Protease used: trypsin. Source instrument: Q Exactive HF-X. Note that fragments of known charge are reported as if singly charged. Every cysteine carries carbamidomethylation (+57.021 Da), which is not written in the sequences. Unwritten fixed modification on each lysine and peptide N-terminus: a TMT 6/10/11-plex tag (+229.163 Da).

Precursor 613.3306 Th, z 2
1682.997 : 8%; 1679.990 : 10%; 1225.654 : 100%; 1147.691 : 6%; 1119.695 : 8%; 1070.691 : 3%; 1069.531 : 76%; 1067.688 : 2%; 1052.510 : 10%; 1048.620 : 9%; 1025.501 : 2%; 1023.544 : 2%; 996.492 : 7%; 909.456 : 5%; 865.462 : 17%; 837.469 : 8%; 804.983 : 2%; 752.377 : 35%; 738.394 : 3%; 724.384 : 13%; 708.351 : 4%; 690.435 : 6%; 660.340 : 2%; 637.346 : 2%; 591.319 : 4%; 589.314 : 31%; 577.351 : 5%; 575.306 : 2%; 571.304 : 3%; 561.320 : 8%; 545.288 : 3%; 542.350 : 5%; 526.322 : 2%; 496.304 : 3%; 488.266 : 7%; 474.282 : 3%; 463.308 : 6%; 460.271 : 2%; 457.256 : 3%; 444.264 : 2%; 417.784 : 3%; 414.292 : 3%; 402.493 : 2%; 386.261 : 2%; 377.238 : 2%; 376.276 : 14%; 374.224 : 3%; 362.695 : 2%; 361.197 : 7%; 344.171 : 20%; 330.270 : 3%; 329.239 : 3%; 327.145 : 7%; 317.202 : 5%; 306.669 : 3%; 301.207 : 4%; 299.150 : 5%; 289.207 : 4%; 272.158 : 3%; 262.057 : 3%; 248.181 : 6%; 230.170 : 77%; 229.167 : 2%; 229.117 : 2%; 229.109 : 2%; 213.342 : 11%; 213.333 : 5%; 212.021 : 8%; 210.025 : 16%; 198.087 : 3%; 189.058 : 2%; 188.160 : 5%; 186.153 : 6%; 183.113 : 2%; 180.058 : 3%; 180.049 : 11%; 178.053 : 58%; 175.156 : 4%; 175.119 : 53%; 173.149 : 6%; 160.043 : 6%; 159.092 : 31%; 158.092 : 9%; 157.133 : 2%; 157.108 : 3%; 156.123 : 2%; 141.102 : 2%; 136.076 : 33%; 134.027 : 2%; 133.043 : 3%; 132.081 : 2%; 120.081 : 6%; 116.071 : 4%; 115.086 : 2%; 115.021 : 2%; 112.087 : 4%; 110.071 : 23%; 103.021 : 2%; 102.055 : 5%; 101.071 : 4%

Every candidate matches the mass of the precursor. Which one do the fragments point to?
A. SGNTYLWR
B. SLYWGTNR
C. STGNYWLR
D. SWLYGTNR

Which one? A, SGNTYLWR. b and y ions with a match: 12 for A, 3 for B, 7 for C and 3 for D.

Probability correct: 99%
Peak annotations:
m/z 175.12: y1+
m/z 361.20: y2+
m/z 474.28: y3+
m/z 637.35: y4+
m/z 738.39: y5+
m/z 909.46: y7+
m/z 317.20: b1+
m/z 374.22: b2+
m/z 488.27: b3+
m/z 589.31: b4+
m/z 752.38: b5+
m/z 865.46: b6+
m/z 157.11: y1-H2O+
m/z 158.09: y1-NH3+
m/z 344.17: y2-NH3+
m/z 457.26: y3-NH3+
m/z 571.30: b4-H2O+
m/z 289.21: a1+
m/z 460.27: a3+
m/z 561.32: a4+
m/z 724.38: a5+
m/z 837.47: a6+
m/z 1225.65: prec+
m/z 112.09: imm R-NH3
m/z 136.08: imm Y
m/z 159.09: imm W
m/z 230.17: whole tag